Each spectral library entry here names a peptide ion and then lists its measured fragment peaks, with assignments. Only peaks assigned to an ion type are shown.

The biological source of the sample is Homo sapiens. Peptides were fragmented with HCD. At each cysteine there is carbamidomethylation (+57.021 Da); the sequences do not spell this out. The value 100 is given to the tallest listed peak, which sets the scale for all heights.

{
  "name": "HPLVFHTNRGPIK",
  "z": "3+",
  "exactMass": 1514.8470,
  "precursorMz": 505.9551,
  "mass": [110.071, 120.080, 129.102, 130.086, 147.113, 183.149, 211.144, 235.119, 236.125, 310.213, 366.203, 447.275, 460.271, 461.768, 499.954, 500.287, 535.305, 566.351, 584.838, 594.351, 628.846, 641.374, 680.909, 684.427, 689.901, 785.463, 922.526, 1069.585],
  "int": [100, 3, 4, 6, 10, 8, 11, 12, 3, 7, 4, 3, 10, 3, 12, 13, 6, 3, 8, 5, 3, 8, 6, 3, 57, 17, 7, 8],
  "annotation": ["imm H", "imm F", "y1-18", "y1-17", "y1", "internal-PL-28", "internal-PL", "b2", "b2 isotope", "internal-PLV", "b6^2", "b4", "y12^3", "y8^2", "parent-18^3", "parent-17^3", "y9^2", "a5", "y10^2", "b5", "b11^2", "y11^2", "y12-18^2", "y6", "y12^2", "y7", "y8", "y9"]
}
Certainty: 0.99

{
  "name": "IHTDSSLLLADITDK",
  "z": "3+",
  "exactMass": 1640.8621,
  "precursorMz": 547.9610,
  "mass": [110.072, 129.102, 130.086, 147.113, 157.134, 185.128, 187.144, 189.087, 197.128, 199.180, 201.123, 215.139, 217.082, 223.156, 227.175, 229.118, 239.114, 244.129, 245.113, 251.150, 262.140, 300.155, 312.155, 330.166, 336.130, 345.177, 352.198, 354.140, 363.187, 368.685, 401.202, 413.238, 445.194, 449.215, 458.262, 467.224, 476.271, 536.242, 554.257, 573.289, 574.276, 591.298, 613.294, 623.277, 641.289, 644.325, 662.335, 726.377, 736.361, 754.372, 775.419, 839.461, 849.445, 867.456, 888.504, 889.505],
  "int": [26, 18, 16, 25, 13, 11, 2, 2, 4, 23, 20, 6, 6, 5, 8, 7, 11, 6, 5, 43, 36, 27, 9, 6, 3, 8, 8, 10, 63, 2, 8, 6, 3, 3, 9, 9, 47, 6, 6, 3, 3, 49, 4, 48, 28, 3, 100, 10, 52, 49, 49, 3, 11, 25, 7, 8],
  "annotation": ["imm H", "y1-18", "y1-17", "y1", "internal-LA-28", "internal-LA", "internal-IT-28", "internal-TD-28", "internal-IT-18", "internal-LL-28", "internal-SL", "internal-IT", "internal-TD", "a2", "internal-LL", "internal-DI", "internal-HT", "y2-18", "y2-17", "b2", "y2", "internal-LAD", "internal-DIT-18", "internal-DIT", "internal-HTD-18", "y3-18", "b3", "internal-HTD", "y3", "b7-18^2", "internal-ADIT", "internal-LLAD", "internal-DITD", "b4-18", "y4-18", "b4", "y4", "b5-18", "b5", "y5-18", "y5-17", "y5", "a6", "b6-18", "b6", "y6-18", "y6", "a7", "b7-18", "b7", "y7", "a8", "b8-18", "b8", "y8", "y8 isotope"]
}
Certainty: 0.99

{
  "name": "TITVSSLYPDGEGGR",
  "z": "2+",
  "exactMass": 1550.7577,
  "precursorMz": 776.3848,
  "mass": [136.076, 173.129, 175.119, 183.113, 187.071, 187.144, 197.129, 201.123, 215.139, 270.145, 288.158, 289.162, 298.176, 316.186, 397.245, 475.226, 484.277, 571.308, 590.260, 684.391, 687.306, 850.369, 963.457, 1050.484, 1119.510, 1137.518, 1236.588, 1337.634],
  "int": [23, 23, 18, 2, 2, 58, 20, 26, 34, 7, 9, 12, 43, 25, 19, 44, 3, 5, 5, 2, 93, 82, 39, 42, 6, 100, 25, 38],
  "annotation": ["imm Y", "internal-TV-28", "y1", "internal-TV-18", "internal-GE", "a2", "b2-18", "internal-TV", "b2", "internal-TVS-18", "internal-TVS", "y3", "b3-18", "b3", "b4-18", "y5", "b5-18", "b6-18", "y6", "b7-18", "y7", "y8", "y9", "y10", "y11-18", "y11", "y12", "y13"]
}
Certainty: 0.99

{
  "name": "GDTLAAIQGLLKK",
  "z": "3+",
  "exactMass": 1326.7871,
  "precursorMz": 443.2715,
  "mass": [101.071, 115.087, 129.102, 130.086, 143.081, 143.118, 145.061, 147.113, 157.134, 171.114, 173.056, 185.129, 187.144, 197.130, 215.139, 242.150, 242.186, 256.093, 256.165, 274.103, 275.207, 286.176, 299.171, 335.218, 357.213, 369.178, 388.291, 400.273, 435.793, 440.213, 471.311, 501.379, 511.252, 527.852, 558.398, 578.371, 624.335, 669.432, 686.456, 799.540, 870.578, 941.615],
  "int": [59, 20, 87, 19, 23, 33, 37, 33, 38, 4, 35, 32, 100, 6, 40, 17, 16, 18, 22, 23, 30, 8, 16, 20, 5, 5, 25, 28, 20, 14, 80, 5, 44, 26, 88, 14, 7, 65, 66, 43, 43, 54],
  "annotation": ["imm Q", "internal-AA-28", "y1-18", "y1-17", "internal-AA", "internal-GL-28", "a2", "y1", "internal-LA-28", "internal-GL", "b2", "internal-LA", "internal-TL-28", "internal-TL-18", "internal-TL", "internal-IQ", "internal-LK", "b3-18", "internal-LAA", "b3", "y2", "internal-TLA", "internal-IQG", "y6-17^2", "internal-TLAA", "b4-18", "y3", "y7^2", "y8^2", "b5-18", "y9^2", "y4", "b6-18", "y10^2", "y5", "y11^2", "b7-18", "y6-17", "y6", "y7", "y8", "y9"]
}
Certainty: 0.99